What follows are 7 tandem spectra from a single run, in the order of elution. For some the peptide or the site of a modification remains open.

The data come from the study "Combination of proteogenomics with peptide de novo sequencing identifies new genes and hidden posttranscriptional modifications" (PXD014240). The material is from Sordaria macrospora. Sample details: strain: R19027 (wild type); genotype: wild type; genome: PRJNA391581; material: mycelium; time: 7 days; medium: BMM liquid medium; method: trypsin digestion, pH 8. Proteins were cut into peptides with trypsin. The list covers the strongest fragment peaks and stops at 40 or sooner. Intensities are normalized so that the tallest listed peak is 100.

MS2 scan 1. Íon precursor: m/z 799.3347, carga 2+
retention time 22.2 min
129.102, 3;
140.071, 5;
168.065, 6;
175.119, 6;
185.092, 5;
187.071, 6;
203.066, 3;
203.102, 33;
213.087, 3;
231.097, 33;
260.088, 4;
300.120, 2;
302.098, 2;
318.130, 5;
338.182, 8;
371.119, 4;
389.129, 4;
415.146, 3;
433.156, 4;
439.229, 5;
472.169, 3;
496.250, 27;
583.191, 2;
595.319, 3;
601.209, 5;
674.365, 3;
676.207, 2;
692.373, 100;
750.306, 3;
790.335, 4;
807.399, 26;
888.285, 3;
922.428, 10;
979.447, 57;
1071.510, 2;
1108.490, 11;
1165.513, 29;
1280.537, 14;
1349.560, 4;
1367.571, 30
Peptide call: TESN[Deamidated]GEGDDPVGTYR (confident)
Mass error: +0.5 ppm
From protein: Neutral ceramidase (SMACR_03841, A0A8S9A0L2)
What each peak is:
y6	692.373
y9	979.447
b2	231.097
a2	203.102
y13	1367.571
y11	1165.513
y4	496.250
y7	807.399
y12	1280.537
y10	1108.490
y8	922.428
y2	338.182
y1	175.119
internal GE	187.071
b3	318.130
b6-H2O	601.209
y3	439.229
y13-H2O	1349.560
internal ESN[Deamidated]G	389.129
internal SN[Deamidated]G	260.088
b4	433.156
precursor-H2O^2	790.335
b4-H2O	415.146
b5-H2O	472.169
y5	595.319
y6-H2O	674.365
internal SN[Deamidated]	203.066
b9-H2O	888.285
b2-H2O	213.087
internal N[Deamidated]GE	302.098
b3-H2O	300.120

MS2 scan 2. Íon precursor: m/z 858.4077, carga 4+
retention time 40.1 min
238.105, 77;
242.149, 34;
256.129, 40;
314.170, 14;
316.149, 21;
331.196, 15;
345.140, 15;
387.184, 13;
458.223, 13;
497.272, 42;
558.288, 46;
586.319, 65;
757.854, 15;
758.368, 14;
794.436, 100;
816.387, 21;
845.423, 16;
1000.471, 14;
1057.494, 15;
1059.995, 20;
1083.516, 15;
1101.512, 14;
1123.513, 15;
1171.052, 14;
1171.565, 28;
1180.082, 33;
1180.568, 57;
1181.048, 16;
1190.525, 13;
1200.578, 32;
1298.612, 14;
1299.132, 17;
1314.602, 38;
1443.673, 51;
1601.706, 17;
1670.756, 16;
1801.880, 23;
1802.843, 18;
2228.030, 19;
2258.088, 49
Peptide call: unidentified

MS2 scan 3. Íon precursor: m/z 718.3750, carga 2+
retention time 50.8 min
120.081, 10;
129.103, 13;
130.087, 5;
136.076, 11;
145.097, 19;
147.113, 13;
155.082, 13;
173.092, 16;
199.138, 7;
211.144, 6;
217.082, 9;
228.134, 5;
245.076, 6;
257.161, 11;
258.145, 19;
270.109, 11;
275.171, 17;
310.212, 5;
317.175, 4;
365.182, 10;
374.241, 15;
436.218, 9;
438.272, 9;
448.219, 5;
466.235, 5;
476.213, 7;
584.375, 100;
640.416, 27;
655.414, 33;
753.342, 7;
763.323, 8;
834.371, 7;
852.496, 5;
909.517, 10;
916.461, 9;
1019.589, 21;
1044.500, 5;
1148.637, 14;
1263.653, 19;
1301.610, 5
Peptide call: ATDEN[Ammonia-loss]GPLAPLVQK (leaning)
What each peak is:
y5	584.375
y6	655.414
y10	1019.589
a2	145.097
y12	1263.653
y2-NH3	258.145
y2	275.171
b2	173.092
y3	374.241
y11	1148.637
y1-H2O	129.103
y1	147.113
b2-H2O	155.082
b3-H2O	270.109
y2-H2O	257.161
internal N[Ammonia-loss]GPL	365.182
internal TD	217.082
internal PLVQ	438.272
b8-H2O	763.323
internal PL	211.144
internal DE	245.076
y1-NH3	130.087
b11-H2O	1044.500
internal VQ	228.134
internal PLV	310.212

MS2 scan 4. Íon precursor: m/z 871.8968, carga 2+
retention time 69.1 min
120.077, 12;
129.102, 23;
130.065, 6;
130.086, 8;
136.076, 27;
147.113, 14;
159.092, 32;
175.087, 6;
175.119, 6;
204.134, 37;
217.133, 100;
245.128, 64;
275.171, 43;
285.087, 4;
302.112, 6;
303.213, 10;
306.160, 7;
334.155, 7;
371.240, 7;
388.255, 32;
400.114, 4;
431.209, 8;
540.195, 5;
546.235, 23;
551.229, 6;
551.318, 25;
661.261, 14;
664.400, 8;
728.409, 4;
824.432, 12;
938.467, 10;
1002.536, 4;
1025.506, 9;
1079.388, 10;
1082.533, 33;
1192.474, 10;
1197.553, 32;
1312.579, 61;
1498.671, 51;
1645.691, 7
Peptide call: PFWDDGSNC[Carbamidomethyl]LYLAGK (confident)
Mass error: +1.2 ppm
From protein: Coronin (SMACR_02227, A0A8S8ZN49)
What each peak is:
a2	217.133
b2	245.128
y12	1312.579
y13	1498.671
y3	275.171
y2	204.134
y10	1082.533
imm(W)	159.092
y11	1197.553
y4	388.255
imm(Y)	136.076
y5	551.318
y1-H2O	129.102
b4	546.235
b5	661.261
y1	147.113
y7	824.432
y8	938.467
b9	1079.388
b10	1192.474
y9	1025.506
y6	664.400
b3	431.209
y1-NH3	130.086
internal FW-CO	306.160
internal FW	334.155
internal NC[Carbamidomethyl]LY	551.229
internal WD	302.112

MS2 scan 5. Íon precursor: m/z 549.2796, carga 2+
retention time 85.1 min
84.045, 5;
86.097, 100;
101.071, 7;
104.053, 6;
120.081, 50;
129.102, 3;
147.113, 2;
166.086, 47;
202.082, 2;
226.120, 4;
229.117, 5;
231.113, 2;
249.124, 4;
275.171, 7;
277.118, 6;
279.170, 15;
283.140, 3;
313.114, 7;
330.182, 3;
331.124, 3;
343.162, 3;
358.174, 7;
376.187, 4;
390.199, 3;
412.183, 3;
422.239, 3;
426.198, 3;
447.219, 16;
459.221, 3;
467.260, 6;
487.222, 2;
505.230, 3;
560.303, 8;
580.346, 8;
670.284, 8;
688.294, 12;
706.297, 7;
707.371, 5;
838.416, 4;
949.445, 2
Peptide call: EFVENSIIF (confident)
Mass error: +0.5 ppm
From protein: Argininosuccinate synthase (SMACR_05724, A0A8S9A3T6)
What each peak is:
imm(L/I)	86.097
imm(F)	120.081
y1	166.086
y2	279.170
b6-H2O	688.294
b3-H2O	358.174
b6	706.297
internal ENS-H2O	313.114
b2	277.118
internal VE	229.117
imm(E-H2O)	84.045
b3	376.187
a2	249.124
b4	505.230
internal ENS	331.124
internal VEN	343.162
b4-H2O	487.222
internal NS	202.082

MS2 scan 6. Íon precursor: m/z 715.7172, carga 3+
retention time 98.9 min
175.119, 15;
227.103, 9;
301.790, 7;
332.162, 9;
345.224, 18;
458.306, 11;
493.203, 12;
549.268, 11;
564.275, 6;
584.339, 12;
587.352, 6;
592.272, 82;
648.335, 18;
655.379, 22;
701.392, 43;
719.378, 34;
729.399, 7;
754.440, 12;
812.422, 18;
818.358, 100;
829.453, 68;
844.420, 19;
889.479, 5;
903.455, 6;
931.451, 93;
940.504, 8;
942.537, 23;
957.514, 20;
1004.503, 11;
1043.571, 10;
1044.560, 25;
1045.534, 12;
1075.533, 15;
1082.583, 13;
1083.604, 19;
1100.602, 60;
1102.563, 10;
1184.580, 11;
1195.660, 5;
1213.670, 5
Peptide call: no peptide assigned

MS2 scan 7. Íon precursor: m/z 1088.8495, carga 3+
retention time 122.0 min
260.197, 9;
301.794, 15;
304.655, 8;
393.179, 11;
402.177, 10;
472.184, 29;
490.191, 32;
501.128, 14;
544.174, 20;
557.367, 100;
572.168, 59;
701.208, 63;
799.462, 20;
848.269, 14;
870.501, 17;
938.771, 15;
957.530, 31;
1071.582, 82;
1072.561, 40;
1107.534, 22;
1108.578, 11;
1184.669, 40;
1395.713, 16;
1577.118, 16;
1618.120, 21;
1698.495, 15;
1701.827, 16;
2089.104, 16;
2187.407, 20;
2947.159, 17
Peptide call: TTM[Oxidation]C[Trioxidation]AEFSQIFQLC[Carbamidomethyl]QEVLNSANQPSLIK (tentative)
What each peak is:
y5	557.367
y10	1071.582
b6	701.208
b5	572.168
y11	1184.669
y9	957.530
a5	544.174
y7	799.462
y8	870.501
y18	2089.104
b7	848.269
b4	501.128
internal QLC[Carbamidomethyl]	402.177
y2	260.197